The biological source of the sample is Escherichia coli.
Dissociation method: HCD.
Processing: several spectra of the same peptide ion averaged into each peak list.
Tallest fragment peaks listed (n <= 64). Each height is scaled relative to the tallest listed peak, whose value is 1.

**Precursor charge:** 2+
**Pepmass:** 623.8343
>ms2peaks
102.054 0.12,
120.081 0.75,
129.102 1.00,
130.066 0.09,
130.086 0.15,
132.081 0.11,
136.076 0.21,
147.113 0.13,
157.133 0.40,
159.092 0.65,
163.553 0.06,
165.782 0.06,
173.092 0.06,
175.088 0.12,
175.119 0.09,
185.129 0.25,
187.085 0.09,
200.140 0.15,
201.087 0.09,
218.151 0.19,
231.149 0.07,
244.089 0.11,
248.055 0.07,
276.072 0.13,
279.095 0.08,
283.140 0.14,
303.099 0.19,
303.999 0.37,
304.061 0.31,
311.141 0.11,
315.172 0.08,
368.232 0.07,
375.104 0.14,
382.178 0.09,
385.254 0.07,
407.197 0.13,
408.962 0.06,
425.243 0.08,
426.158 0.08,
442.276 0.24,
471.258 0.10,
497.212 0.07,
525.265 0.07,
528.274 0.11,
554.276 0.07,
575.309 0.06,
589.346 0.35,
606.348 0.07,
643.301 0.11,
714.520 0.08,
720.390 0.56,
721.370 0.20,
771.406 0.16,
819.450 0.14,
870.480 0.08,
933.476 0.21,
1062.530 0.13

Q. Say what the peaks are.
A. 175.119 [y1] | 385.254 [y3] | 442.276 [y4] | 589.346 [y5] | 720.390 [y6] | 819.450 [y7] | 933.476 [y8] | 1062.530 [y9] | 185.129 [b2] | 368.232 [y3-NH3] | 425.243 [y4-NH3] | 157.133 [a2] | 102.054 [immonium E] | 120.081 [immonium F]

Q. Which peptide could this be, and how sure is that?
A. ALENVMFGPLR
Match confidence: near certain, 99%
Other candidates: none in contention

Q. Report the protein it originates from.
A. Glutamine transport ATP-binding protein GlnQ (glnQ, P10346), residues 94 to 104.

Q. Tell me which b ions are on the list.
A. b2.

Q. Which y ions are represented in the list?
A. y1, y3, y4, y5, y6, y7, y8 and y9.

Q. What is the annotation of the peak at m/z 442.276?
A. Ion: y4. m/z: 442.276. Corresponds to the last 4 residues (GPLR), charge 1+.